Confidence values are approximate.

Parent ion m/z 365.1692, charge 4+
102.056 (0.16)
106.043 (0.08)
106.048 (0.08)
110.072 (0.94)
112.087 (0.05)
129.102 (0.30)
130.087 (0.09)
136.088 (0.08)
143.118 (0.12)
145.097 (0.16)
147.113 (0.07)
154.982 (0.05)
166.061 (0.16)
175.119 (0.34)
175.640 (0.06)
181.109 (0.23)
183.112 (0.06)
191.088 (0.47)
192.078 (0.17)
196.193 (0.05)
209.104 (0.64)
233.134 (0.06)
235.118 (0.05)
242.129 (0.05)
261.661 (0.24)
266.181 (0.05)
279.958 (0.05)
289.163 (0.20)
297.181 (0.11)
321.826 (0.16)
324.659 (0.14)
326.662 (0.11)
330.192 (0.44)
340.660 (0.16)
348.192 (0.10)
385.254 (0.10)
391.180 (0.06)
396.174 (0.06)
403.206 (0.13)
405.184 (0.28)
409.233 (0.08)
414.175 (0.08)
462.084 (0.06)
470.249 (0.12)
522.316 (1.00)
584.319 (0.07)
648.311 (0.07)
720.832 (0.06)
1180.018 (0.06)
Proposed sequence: ERQEHEM[Oxidation]VNNR
How sure: high
Not ruled out: none
Formula: C56H92N22O22S
Precursor error: -0.0 ppm
Share of listed intensity explained: 27%
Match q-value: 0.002
Measured neutral mass: 1456.648 Da
Residues the ladder does not order: E1-H5, M7-V8
Annotation: 175.119 [y1+]; 289.163 [y2+]; 403.206 [y3+]; 340.660 [b5++]; 405.184 [b6++]; 396.174 [b6-H2O++]; 102.056 [a1+]; 110.072 [H immonium]; 112.087 [R-NH3 immonium]

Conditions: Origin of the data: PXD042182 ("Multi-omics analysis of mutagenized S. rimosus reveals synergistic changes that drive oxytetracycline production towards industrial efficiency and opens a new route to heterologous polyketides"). Source species: Streptomyces rimosus subsp. rimosus. Sample details: material: cells. The sample was digested using trypsin. Spectra were acquired on Q Exactive HF. Multiply charged fragments may be listed at their singly charged m/z, since the data were charge-deconvoluted.